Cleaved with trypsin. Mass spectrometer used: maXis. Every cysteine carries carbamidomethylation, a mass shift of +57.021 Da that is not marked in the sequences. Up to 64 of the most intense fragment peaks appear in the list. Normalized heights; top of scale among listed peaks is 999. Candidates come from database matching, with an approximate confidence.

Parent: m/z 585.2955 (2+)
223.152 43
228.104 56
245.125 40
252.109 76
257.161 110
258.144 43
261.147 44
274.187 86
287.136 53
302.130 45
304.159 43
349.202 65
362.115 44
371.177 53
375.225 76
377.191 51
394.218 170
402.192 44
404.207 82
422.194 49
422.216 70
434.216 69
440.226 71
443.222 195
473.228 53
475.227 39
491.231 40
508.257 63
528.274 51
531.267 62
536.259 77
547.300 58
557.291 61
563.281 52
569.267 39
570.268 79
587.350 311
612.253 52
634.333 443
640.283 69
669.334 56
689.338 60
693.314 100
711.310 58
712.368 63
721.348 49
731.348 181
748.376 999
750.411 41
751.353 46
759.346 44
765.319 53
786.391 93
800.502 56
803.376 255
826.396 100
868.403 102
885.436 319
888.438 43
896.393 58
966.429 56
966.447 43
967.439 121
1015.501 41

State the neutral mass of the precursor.
1168.576 Da = 2 × (m/z − 1.00728).

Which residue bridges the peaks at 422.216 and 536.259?
Subtraction gives 114.043, which matches the residue mass of asparagine (N) (114.043).

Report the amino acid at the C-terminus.
Residue: arginine (R).

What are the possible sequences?
GGGLHNSCIVR
How sure: 99%

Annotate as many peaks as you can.
m/z 274.19: y2 +VR
m/z 547.30: y4 +CI
m/z 634.33: y5 +S
m/z 748.38: y6 +N
m/z 885.44: y7 +H
m/z 443.22: y7(2+)
m/z 528.27: y9(2+) +GL
m/z 422.22: b5
m/z 536.26: b6 +N
m/z 257.16: y2-NH3
m/z 731.35: y6-NH3
m/z 868.40: y7-NH3
m/z 434.22: y7-H2O(2+)
m/z 404.21: b5-H2O
m/z 394.22: a5
m/z 252.11: internal HN
m/z 362.12: internal NSC

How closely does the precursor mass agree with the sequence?
The deviation from the calculated m/z of 585.2958 is -0.6 ppm.